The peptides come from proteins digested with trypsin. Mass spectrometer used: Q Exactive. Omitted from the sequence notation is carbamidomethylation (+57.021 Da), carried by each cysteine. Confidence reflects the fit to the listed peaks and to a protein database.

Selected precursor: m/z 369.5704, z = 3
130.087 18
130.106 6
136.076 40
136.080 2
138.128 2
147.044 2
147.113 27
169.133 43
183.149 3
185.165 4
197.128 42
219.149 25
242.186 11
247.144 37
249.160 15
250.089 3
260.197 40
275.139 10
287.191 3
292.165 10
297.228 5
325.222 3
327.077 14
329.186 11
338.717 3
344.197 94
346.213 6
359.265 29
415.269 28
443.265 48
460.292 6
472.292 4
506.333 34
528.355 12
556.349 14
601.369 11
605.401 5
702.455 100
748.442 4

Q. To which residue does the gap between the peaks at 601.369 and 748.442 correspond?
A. Between the peaks lies a gap of 147.073, matching phenylalanine (F), for which the residue mass is 147.068.

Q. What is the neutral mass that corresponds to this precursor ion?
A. Applying (m/z − 1.00728) × 3 yields 1105.689 Da.

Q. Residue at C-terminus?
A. Lysine, i.e. K.

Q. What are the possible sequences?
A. LYKPVFVLK 0.99

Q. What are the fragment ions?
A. {"130.087": "y1-NH3", "136.076": "imm Y", "147.113": "y1", "169.133": "int PV-CO", "197.128": "int PV", "219.149": "int VF-CO", "242.186": "y2-H2O", "247.144": "int VF", "249.160": "a2", "260.197": "y2", "292.165": "int YK", "325.222": "int KPV", "344.197": "int PVF", "346.213": "int VFV", "359.265": "y3", "443.265": "int PVFV", "472.292": "int KPVF", "506.333": "y4", "556.349": "int PVFVL", "601.369": "b5", "605.401": "y5", "702.455": "y6", "748.442": "b6"}

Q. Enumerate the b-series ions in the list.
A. b5 and b6.

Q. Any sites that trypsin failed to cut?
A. Zero missed sites.

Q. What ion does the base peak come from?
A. For m/z 702.455, the assignment is y6: the last 6 residues (PVFVLK), charge 1+.

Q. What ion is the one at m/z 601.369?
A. m/z 601.369, ion b5, the first 5 residues (LYKPV), charge 1+.